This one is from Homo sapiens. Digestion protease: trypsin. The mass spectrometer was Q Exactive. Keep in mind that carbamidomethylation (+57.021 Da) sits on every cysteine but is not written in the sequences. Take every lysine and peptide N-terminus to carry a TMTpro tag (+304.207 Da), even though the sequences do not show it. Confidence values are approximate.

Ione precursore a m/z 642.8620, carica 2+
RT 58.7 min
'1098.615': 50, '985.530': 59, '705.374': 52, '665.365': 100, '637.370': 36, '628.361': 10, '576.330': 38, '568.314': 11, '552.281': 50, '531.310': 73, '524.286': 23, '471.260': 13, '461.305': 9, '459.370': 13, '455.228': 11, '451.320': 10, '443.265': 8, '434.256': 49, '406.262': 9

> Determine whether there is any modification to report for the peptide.
No.

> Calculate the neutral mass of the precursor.
A neutral mass of 1283.709 Da follows from (m/z − 1.00728) × 2.

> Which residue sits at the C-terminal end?
The residue is alanine (A).

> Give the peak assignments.
434.256 b1 +E; 531.310 b2 +P; 628.361 b3 +P; 985.530 b6 +PPY; 1098.615 b7 +L; 406.262 a1; 455.228 int PPPY; 471.260 int PPYL; 552.281 int PPPPY; 568.314 int PPPYL; 665.365 int PPPPYL

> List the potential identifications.
EPPPPYLPA, secure, 98%

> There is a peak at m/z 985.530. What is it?
The ion b6 accounts for m/z 985.530: the first 6 residues (EPPPPY), charge 1+.

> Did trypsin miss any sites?
None.

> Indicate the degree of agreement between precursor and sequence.
Using the theoretical m/z of 642.8616, one obtains an error of +0.6 ppm.

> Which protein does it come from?
Lysosomal-associated transmembrane protein 4A (LAPTM4A, Q15012), residues 225 to 233.